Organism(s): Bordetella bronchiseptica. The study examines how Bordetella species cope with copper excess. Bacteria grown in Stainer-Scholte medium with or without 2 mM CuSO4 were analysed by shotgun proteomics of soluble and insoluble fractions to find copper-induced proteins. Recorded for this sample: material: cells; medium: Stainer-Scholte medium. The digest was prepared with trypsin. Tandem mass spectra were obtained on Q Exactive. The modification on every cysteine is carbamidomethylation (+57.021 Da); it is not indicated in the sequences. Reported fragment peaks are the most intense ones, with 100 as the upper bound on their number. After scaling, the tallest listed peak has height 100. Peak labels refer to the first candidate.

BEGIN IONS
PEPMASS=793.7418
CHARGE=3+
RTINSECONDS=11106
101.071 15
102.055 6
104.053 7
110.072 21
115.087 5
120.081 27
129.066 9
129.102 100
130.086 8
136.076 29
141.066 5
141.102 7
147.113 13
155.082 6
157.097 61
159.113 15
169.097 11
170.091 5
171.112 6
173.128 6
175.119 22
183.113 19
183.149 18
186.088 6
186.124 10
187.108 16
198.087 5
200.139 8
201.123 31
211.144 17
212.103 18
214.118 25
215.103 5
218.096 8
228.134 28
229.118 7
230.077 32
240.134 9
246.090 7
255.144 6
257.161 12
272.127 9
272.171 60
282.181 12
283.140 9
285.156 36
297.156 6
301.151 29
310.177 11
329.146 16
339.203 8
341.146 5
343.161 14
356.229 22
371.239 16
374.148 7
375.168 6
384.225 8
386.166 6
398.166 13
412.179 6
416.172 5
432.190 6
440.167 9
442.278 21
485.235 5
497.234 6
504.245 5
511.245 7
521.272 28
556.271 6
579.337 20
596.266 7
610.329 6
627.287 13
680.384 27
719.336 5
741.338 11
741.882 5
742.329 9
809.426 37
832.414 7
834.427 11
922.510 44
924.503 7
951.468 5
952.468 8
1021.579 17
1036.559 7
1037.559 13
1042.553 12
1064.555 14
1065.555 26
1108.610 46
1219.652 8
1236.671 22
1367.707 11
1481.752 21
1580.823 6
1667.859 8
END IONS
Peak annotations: 101.071 -> immonium Q, 102.055 -> immonium E, 104.053 -> immonium M, 110.072 -> immonium H, 129.066 -> internal AG, 129.102 -> a2, 157.097 -> b2, 159.113 -> internal VS-CO, 169.097 -> internal VS-H2O, 171.112 -> internal VA, 175.119 -> y1, 186.124 -> y3++, 187.108 -> internal VS, 200.139 -> a3, 214.118 -> internal NV, 215.103 -> internal VD, 218.096 -> internal NM-CO, 228.134 -> b3, 230.077 -> internal DN, 246.090 -> internal NM, 255.144 -> y2-NH3, 257.161 -> a4, 272.127 -> internal GVD, 272.171 -> y2, 283.140 -> internal NVS-H2O, 285.156 -> b4, 301.151 -> internal NVS, 329.146 -> internal VDN, 343.161 -> internal AGVD, 356.229 -> a5, 371.239 -> y3, 374.148 -> internal NMQ, 384.225 -> b5, 386.166 -> internal GVDN, 432.190 -> internal SVNM, 442.278 -> y4, 579.337 -> y5, 596.266 -> b7-NH3, 610.329 -> y11-NH3++, 680.384 -> y6, 809.426 -> y7, 834.427 -> y15++, 922.510 -> y8, 1021.579 -> y9, 1108.610 -> y10, 1219.652 -> y11-NH3, 1236.671 -> y11, 1367.707 -> y12, 1481.752 -> y13, 1580.823 -> y14, 1667.859 -> y15
Ranked matches:
1. GVAGVDNVSVNMQSVIETHAVPR (99%)
Modifications: none
Monoisotopic mass: 2378.2012 Da
Precursor error: +1.0 ppm
Bond coverage: 19 of 22
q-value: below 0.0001
Source protein: Iron-sulfur cluster carrier protein (L490_1921, A0ABR4RD07)
Residues: 66-88
Measured neutral mass: 2378.204 Da